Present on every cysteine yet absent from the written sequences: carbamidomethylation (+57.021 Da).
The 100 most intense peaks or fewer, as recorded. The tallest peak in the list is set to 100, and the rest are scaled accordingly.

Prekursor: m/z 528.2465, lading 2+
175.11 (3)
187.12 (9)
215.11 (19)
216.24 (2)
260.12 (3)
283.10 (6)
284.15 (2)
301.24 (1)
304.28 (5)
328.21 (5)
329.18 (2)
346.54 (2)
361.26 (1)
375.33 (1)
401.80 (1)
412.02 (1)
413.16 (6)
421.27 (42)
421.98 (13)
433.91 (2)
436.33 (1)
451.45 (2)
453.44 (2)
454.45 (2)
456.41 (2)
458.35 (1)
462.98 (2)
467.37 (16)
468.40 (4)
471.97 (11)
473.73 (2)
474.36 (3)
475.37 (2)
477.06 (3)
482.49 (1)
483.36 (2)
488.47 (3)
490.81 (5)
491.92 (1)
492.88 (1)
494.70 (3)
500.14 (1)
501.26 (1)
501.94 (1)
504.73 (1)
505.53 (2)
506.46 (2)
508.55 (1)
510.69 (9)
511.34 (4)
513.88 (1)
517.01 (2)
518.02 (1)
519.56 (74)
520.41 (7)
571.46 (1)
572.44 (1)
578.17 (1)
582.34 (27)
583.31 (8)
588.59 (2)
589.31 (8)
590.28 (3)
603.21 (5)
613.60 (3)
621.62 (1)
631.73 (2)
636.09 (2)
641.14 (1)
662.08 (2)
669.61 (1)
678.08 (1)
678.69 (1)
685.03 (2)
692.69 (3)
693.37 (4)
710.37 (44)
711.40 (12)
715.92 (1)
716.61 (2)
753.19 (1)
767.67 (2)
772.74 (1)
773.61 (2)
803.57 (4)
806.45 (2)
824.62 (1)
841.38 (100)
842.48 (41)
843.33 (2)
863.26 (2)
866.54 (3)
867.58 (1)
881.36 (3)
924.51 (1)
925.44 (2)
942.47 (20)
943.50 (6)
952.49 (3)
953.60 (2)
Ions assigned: 175.11 y1; 187.12 a2; 215.11 b2; 304.28 y2; 328.21 b3-18; 421.27 y6^2+; 467.37 y3; 468.40 y3 isotope; 471.97 y7^2+; 474.36 b4; 519.56 p-18^2+; 582.34 y4; 583.31 y4 isotope; 589.31 b5; 590.28 b5 isotope; 693.37 y5-17; 710.37 y5; 711.40 y5 isotope; 841.38 y6; 842.48 y6 isotope; 881.36 b7; 942.47 y7; 943.50 y7 isotope
Peptide call: ITMQDYER, probability 0.99
Formula: C44H70N12O16S; Monoisotopic mass: 1054.4753 Da; Mass error: +2.9 ppm; Measured neutral mass: 1054.478 Da; Order not shown by the fragments: none

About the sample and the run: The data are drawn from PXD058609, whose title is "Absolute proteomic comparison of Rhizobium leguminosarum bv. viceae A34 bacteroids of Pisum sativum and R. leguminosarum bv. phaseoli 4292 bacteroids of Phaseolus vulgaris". Experimental condition: material: root nodule bacteroids. The protein sample was treated with trypsin for digestion. The instrument was LTQ Orbitrap, and the fragmentation method was CID. The fragment scans are low resolution (about ±0.5 m/z).